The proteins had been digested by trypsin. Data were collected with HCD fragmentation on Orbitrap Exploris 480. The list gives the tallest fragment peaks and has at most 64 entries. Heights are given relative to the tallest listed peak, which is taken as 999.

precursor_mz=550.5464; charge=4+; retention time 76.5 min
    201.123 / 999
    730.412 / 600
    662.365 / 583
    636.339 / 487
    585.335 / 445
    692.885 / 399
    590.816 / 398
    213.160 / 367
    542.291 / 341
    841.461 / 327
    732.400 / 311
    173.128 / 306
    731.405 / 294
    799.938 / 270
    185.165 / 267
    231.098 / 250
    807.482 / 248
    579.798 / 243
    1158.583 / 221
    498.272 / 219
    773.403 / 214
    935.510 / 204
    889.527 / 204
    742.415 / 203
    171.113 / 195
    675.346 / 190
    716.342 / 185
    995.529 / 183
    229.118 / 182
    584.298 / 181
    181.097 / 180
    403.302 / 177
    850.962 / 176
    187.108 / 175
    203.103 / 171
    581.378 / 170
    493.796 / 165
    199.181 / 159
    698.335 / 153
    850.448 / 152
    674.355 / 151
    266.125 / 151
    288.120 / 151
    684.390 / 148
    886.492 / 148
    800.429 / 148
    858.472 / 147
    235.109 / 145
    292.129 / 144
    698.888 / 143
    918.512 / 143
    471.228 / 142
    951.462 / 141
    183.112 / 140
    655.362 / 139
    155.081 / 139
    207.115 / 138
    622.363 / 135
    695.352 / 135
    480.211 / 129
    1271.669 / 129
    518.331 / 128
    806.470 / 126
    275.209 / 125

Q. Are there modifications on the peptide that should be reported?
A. None to report.

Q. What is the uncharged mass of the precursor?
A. In daltons, 2198.156, from (m/z − 1.00728) × 4.

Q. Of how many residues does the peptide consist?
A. 19 residues.

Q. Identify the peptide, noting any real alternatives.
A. VTEGLTDVILYHQPDDKKK - 0.99

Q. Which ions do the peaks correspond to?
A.
| m/z | ion |
|---|---|
| 171.113 | int GL |
| 173.128 | a2 |
| 183.112 | b2-H2O |
| 185.165 | int VI-CO |
| 201.123 | b2 |
| 203.103 | int TE-CO |
| 213.160 | int VI |
| 231.098 | int TE |
| 266.125 | int HQ |
| 275.209 | y2 |
| 288.120 | int TEG |
| 403.302 | y3 |
| 498.272 | y8(2+) |
| 518.331 | y4 |
| 579.798 | y9(2+) |
| 636.339 | y10(2+) |
| 692.885 | y11(2+) |
| 698.335 | b7-H2O |
| 716.342 | b7 |
| 730.412 | y6 |
| 742.415 | y12(2+) |
| 799.938 | y13(2+) |
| 841.461 | y14-H2O(2+) |
| 850.448 | y14(2+) |
| 858.472 | y7 |
| 935.510 | y16(2+) |
| 995.529 | y8 |
| 1158.583 | y9 |
| 1271.669 | y10 |

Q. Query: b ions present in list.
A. b2 and b7.

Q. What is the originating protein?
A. Heterogeneous nuclear ribonucleoprotein Q (Syncrip, Q7TMK9), residues 266 to 284.